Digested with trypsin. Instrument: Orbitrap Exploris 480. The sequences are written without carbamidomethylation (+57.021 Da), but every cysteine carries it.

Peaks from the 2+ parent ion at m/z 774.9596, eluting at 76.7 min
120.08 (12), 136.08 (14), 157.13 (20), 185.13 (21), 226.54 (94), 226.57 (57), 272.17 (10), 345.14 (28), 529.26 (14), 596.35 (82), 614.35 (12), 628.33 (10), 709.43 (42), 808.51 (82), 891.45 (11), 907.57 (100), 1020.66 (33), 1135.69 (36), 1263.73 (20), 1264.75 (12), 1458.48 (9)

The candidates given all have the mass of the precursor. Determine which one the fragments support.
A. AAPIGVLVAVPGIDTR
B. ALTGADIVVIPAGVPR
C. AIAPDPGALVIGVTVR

B, peptide ALTGADIVVIPAGVPR. The counts of b and y ions that match are 0 for A, 10 for B and 1 for C.

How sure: 0.99
Peak assignments: [(157.13, "a2+"), (185.13, "b2+"), (272.17, "y2+"), (345.14, "internal TGAD"), (529.26, "b6+"), (596.35, "y6+"), (709.43, "y7+"), (808.51, "y8+"), (907.57, "y9+"), (1020.66, "y10+"), (1135.69, "y11+"), (1263.73, "y13+")]